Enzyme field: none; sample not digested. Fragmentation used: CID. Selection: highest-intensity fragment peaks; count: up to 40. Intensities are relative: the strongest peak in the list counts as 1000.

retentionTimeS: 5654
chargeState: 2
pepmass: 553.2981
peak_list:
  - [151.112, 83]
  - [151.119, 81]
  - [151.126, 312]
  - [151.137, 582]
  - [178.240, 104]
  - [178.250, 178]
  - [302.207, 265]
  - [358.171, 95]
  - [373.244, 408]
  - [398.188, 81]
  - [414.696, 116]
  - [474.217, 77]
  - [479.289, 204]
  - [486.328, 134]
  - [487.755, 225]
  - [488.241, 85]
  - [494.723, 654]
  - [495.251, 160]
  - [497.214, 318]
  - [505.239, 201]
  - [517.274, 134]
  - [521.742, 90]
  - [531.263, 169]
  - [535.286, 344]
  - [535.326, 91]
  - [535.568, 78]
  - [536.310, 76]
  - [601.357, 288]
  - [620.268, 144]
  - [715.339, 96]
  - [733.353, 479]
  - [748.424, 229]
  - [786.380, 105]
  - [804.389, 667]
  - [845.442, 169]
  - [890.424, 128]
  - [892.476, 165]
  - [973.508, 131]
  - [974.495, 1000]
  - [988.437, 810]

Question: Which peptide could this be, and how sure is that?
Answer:
#1 GGVGSFDIAGLL (0.99)

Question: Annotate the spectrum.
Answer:
302.207: y3+
358.171: b5+
373.244: y4+
486.328: y5+
505.239: b6+
601.357: y6+
620.268: b7+
715.339: b8-H2O+
733.353: b8+
748.424: y7+
786.380: b9-H2O+
804.389: b9+
892.476: y9+
974.495: b11+

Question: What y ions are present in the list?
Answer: y3, y4, y5, y6, y7 and y9.

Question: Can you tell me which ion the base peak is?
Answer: For m/z 974.495, the assignment is b11+: the first 11 residues (GGVGSFDIAGL), charge 1+.